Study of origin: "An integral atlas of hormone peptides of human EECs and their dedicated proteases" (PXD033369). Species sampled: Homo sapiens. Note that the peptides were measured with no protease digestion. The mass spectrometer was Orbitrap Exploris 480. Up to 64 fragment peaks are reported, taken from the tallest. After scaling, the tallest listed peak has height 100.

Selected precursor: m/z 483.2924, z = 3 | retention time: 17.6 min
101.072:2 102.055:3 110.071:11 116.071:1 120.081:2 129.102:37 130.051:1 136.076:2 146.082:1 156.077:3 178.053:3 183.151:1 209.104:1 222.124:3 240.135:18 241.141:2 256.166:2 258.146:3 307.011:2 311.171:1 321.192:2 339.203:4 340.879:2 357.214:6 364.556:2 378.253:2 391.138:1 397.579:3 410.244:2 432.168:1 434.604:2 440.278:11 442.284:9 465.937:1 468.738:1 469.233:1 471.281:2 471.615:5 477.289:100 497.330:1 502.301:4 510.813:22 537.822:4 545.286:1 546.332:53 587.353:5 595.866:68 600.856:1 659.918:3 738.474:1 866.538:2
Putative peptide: EKVAHQLQALRR-(-0.98)
Match confidence: very high, 99%
Calculated monoisotopic mass: 1446.8532 Da | Backbone bonds with an ion: 6 of 11 | Precursor neutral mass: 1446.855 Da | Order not fixed by the main ion series: L7-R12
Assigned peaks: y6^2 = 378.253; y7^2 = 442.284; y8^2 = 510.813; y9^2 = 546.332; y9^3 = 364.556; y10^2 = 595.866; y10^3 = 397.579; y11^2 = 659.918; y11^3 = 440.278; b2 = 258.146; b3 = 357.214; y4-17 = 497.330; y6-17 = 738.474; y7-17 = 866.538; y8-17^2 = 502.301; y9-17^2 = 537.822; y10-17^2 = 587.353; b2-18 = 240.135; b3-18 = 339.203; b4-18 = 410.244; a1 = 102.055; parent-18^3 = 477.289; int. AH = 209.104; Q immonium = 101.072; H immonium = 110.071